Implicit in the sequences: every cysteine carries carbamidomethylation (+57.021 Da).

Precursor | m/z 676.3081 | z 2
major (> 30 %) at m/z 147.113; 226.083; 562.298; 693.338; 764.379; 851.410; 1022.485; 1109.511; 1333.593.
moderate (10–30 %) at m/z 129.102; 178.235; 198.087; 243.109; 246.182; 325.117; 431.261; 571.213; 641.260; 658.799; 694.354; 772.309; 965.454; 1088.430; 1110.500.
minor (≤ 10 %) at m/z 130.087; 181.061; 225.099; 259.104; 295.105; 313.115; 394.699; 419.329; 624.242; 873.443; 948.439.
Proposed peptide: QNSGNSAMMNAVK (confident)
Chemical formula: C52H90N18O20S2 | Monoisotopic mass: 1350.6020 Da | Mass error: -0.3 ppm | Bonds covered: 10 of 12 | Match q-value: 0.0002 | Protein: General transcription factor IIE subunit 1 (LOC113494975, A0A7E5VLZ9) | Residues: 324-336 | Protein's organism: Trichoplusia ni | Observed mass: 1350.602 Da
Explained peaks: 764.379 y7; 851.410 y8; 693.338 y6; 1109.511 y11; 562.298 y5; 1022.485 y10; 147.113 y1; 226.083 b2-NH3; 431.261 y4; 246.182 y2; 1088.430 b11-H2O; 965.454 y9; 772.309 b8-H2O; 243.109 b2; 129.102 y1-H2O; 571.213 b6-NH3; 641.260 b7-H2O; 259.104 int(NSG); 225.099 b2-H2O; 130.087 y1-NH3; 948.439 y9-NH3; 313.115 b3-NH3

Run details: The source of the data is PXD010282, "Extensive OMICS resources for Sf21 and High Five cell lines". Species in the dataset: Spodoptera frugiperda and Trichoplusia ni. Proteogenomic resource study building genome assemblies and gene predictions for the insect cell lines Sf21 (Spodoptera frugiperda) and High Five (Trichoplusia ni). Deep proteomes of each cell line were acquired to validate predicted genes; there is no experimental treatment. The sample: strain: High Five; material: cells; extract: tryptic peptides, high pH reversed-phase prefractionated; method: MaxQuant Andromeda peak list, HCD FTMS. Protein digestion was performed with trypsin. Multiply charged fragments may be listed at their singly charged m/z, since the data were charge-deconvoluted.